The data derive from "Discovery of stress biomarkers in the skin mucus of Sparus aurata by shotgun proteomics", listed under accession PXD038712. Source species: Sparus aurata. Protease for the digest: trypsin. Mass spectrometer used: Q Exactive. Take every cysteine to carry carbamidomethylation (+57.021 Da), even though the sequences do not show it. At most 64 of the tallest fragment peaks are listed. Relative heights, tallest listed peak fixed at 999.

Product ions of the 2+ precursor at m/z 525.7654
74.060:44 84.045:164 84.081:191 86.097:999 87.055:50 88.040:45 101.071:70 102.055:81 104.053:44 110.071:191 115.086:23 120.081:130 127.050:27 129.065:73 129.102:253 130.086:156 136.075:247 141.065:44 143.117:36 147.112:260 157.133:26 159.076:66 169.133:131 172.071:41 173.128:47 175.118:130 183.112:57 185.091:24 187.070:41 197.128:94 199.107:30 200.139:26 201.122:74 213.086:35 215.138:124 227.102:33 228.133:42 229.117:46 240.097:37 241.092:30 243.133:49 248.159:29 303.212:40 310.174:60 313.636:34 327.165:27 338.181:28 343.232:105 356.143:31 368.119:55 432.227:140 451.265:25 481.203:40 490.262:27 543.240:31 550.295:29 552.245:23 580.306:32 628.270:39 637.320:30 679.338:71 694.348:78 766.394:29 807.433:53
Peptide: GNSLEEFVR
Reliability: 75%
Other possibilities: DDHLFLYK (15%)
More than one sequence is compatible with the scan.
Precursor neutral mass: 1049.516 Da
Peaks accounted for (best match): 175.118 y1; 550.295 y4; 679.338 y5; 172.071 b2; 241.092 b3-H2O; 84.045 imm(E-H2O); 86.097 imm(L/I); 87.055 imm(N); 102.055 imm(E); 120.081 imm(F)